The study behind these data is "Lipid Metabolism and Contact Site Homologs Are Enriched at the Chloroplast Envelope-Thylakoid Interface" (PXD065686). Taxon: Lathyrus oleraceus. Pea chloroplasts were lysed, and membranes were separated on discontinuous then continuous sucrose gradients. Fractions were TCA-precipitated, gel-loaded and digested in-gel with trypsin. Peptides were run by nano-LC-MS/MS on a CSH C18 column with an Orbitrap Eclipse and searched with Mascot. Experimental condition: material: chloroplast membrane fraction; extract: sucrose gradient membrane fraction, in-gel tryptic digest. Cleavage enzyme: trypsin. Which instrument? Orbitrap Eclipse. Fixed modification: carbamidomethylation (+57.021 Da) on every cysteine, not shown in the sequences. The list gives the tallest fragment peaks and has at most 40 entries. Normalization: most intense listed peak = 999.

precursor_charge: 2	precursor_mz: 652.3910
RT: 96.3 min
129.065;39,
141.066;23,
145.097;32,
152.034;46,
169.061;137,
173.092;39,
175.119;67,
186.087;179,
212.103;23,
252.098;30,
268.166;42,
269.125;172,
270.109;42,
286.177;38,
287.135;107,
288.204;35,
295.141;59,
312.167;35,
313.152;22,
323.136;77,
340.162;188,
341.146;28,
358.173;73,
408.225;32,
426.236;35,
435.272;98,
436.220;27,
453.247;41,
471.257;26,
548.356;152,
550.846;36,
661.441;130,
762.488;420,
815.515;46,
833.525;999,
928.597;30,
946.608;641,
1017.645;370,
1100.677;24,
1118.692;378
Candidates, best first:
1) GQTAIATILFLR, near certain, 99%
Chemical formula: C60H102N16O16
Calculated mass: 1302.7660 Da
Precursor error: +1.1 ppm
Explained intensity: 91%
Cleavages seen: 10 of 11
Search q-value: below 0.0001
Protein match: Protein FATTY ACID EXPORT 3, chloroplastic (KIW84_033921, A0A9D4XY60)
Species: Pisum sativum
Precursor neutral mass: 1302.767 Da
Order not fixed by the main ion series: G1-Q2
Fragment assignments: {"internal TA-CO": 145.097, "b2-NH3": 169.061, "internal TA": 173.092, "y1": 175.119, "b2": 186.087, "internal TAI-H2O": 268.166, "b3-H2O": 269.125, "b3-NH3": 270.109, "internal TAI": 286.177, "b3": 287.135, "y2": 288.204, "b4-H2O": 340.162, "b4-NH3": 341.146, "b4": 358.173, "y3": 435.272, "b5-H2O": 453.247, "b5": 471.257, "y4": 548.356, "y10-H2O(2+)": 550.846, "y5": 661.441, "y6": 762.488, "y7-H2O": 815.515, "y7": 833.525, "y8-H2O": 928.597, "y8": 946.608, "y9": 1017.645, "y10-H2O": 1100.677, "y10": 1118.692}